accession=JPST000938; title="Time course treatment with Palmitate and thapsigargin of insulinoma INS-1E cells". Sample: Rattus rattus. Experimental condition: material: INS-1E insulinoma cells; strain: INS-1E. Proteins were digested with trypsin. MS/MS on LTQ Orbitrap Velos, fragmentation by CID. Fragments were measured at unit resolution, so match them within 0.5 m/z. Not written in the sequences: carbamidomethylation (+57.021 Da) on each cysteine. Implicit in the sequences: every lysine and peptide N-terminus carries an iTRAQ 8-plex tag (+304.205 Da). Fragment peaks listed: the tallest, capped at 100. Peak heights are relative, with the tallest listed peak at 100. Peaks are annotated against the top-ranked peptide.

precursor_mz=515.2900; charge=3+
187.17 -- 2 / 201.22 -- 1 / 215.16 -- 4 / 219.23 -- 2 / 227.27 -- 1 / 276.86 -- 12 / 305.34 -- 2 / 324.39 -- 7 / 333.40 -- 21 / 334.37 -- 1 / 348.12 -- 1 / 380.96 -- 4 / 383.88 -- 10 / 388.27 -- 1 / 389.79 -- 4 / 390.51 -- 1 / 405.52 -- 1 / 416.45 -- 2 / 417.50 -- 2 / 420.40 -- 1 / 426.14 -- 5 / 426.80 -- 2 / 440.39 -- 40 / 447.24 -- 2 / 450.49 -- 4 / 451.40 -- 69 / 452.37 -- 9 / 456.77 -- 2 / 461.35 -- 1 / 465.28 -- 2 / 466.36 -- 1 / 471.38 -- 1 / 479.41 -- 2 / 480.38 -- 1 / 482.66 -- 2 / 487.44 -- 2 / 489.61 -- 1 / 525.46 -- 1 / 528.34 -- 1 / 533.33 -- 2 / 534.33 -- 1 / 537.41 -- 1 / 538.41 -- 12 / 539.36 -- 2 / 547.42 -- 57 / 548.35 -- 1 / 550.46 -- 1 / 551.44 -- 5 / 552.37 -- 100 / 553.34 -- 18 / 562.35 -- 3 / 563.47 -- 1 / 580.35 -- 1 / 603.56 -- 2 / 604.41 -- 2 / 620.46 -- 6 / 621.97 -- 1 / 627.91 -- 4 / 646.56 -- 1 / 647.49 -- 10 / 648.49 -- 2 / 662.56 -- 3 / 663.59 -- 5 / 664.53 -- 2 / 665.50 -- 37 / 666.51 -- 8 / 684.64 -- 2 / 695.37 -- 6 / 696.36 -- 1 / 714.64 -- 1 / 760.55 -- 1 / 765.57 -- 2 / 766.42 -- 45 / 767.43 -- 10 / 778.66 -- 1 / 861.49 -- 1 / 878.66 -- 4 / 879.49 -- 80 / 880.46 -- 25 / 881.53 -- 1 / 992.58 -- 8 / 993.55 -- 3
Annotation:
y2(2+)	276.86
y3(2+)	333.40
y4-18(2+)	380.96
b4(2+)	383.88
y4(2+)	389.79
b5(2+)	440.39
y1	451.40
y1 iso1	452.37
b1	465.28
b7-18(2+)	538.41
b7(2+)	547.42
y2 or a2	552.37
b2-18	562.35
b2-18 iso1	563.47
y3-18	647.49
y3	665.50
y3 iso1	666.51
b3	695.37
b3 iso1	696.36
b4	766.42
b4 iso1	767.43
b5	879.49
b5 iso1	880.46
b6	992.58
b6 iso1	993.55
Match: CDDAIITK, confident, 99%
Modified residues: only the fixed ones | Molecular formula: C52[13C]14H114N16[15N]2O21S | Mass error: -3.6 ppm | Intensity explained: 81% | Bonds covered: 6 of 7 | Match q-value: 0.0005 | Precursor neutral mass: 1542.848 Da | Residues whose order the peaks leave open: none